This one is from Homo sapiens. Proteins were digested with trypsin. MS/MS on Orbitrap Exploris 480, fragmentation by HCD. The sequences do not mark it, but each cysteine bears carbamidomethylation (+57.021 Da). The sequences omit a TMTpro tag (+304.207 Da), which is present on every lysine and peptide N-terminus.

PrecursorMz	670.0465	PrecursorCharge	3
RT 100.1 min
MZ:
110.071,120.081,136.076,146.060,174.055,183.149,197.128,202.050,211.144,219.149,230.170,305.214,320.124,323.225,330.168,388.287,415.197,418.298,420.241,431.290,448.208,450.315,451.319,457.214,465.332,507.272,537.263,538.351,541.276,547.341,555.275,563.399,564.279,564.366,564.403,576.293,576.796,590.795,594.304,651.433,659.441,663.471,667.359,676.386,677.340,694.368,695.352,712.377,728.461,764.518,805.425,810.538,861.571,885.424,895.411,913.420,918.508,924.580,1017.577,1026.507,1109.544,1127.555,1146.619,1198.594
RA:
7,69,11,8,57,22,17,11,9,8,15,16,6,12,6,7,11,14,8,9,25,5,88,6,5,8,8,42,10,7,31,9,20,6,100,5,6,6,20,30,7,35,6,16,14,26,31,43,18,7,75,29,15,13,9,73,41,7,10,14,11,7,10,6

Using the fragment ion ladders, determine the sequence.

The precursor m/z of 670.0465 at charge 3+ translates to a neutral mass of 2007.118 Da.

Starting from water plus a proton (19.018), the y series reads from the C-terminus:
y1 451.319: +432.301 = K(+304.21)
y2 564.403: +113.084 = L/I
y3 663.471: +99.068 = V
y4 810.538: +147.067 = F
MH+ - last y ion: 1197.59 = a gap that this step does not resolve

b ladder (N-terminus first), start = proton (1.007):
b1 420.241: +419.234 = D with the terminal +304.21
b2 507.272: +87.031 = S
b3 594.304: +87.032 = S
b4 695.352: +101.048 = T
b 913.420: +218.068 = a gap (could be A + M(+15.99), or M + S, in either order)
b 1026.507: +113.087 = L/I
b 1127.555: +101.048 = T
b 1198.594: +71.039 = A

Result: DSST[218.068]LTAFVLK, incomplete where a mass is shown. L stands for leucine or isoleucine, which have the same mass.

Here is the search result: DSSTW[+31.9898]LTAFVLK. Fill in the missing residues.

W[+31.9898] weighs 218.069, for the gap of 218.068.
The peptide's calculated mass is 2007.117 Da.

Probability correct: 0.90
Ions assigned: 451.319 -> y1+, 564.403 -> y2+, 663.471 -> y3+, 810.538 -> y4+, 420.241 -> b1+, 507.272 -> b2+, 594.304 -> b3+, 695.352 -> b4+, 913.420 -> b5+, 1026.507 -> b6+, 1127.555 -> b7+, 1198.594 -> b8+, 576.293 -> b3-H2O+, 677.340 -> b4-H2O+, 895.411 -> b5-H2O+, 1109.544 -> b7-H2O+, 667.359 -> a4+, 885.424 -> a5+, 320.124 -> int TW[+31.9898], 120.081 -> immonium F, 305.214 -> cleaved tag